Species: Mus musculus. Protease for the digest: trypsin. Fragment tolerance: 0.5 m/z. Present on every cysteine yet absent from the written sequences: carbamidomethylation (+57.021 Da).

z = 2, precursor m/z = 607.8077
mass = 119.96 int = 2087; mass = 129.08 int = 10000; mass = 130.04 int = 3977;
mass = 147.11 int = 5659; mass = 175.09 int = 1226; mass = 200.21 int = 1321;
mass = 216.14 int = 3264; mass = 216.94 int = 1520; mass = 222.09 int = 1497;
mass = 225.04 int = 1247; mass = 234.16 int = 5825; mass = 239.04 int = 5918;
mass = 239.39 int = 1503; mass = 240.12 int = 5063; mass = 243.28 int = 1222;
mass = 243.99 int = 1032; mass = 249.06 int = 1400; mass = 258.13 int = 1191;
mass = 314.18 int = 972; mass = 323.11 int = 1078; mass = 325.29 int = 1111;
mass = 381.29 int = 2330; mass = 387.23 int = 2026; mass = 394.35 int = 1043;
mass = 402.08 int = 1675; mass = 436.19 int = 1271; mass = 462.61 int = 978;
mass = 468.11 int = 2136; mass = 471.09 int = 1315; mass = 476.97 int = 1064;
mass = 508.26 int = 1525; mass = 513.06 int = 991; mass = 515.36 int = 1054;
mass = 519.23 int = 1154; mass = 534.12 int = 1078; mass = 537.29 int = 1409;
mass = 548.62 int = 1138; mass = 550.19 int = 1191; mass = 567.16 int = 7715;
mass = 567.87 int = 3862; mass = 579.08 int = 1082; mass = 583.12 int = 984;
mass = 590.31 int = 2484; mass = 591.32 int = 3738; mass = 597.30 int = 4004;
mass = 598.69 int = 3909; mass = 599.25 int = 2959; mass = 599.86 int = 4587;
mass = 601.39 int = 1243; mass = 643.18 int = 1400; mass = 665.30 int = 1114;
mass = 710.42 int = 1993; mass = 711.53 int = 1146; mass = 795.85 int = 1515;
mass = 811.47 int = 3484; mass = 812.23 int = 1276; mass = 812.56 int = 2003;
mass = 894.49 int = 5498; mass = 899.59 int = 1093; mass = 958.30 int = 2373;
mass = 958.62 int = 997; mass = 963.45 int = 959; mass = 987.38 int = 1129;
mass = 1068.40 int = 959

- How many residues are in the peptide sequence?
  10 residues.

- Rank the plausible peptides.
  1. QKM(+15.99)TLESFSK (0.99)

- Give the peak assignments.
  [(119.96, "immonium F"), (129.08, "y1-H2O"), (147.11, "y1"), (216.14, "y2-H2O"), (234.16, "y2"), (381.29, "y3"), (387.23, "b3-NH3"), (468.11, "y4"), (590.31, "a5"), (597.30, "y5"), (598.69, "parent-H2O^2"), (601.39, "b5-NH3"), (710.42, "y6"), (711.53, "y6 13C"), (811.47, "y7"), (963.45, "b8-H2O")]

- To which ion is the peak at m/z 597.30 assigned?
  mz=597.30; ion=y5; description=the last 5 residues (ESFSK), charge 1+

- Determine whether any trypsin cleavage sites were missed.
  The chain stayed uncut after K2, which makes 1.

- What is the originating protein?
  Glutathione S-transferase omega-1 (Gsto1, O09131), residues 113 to 122.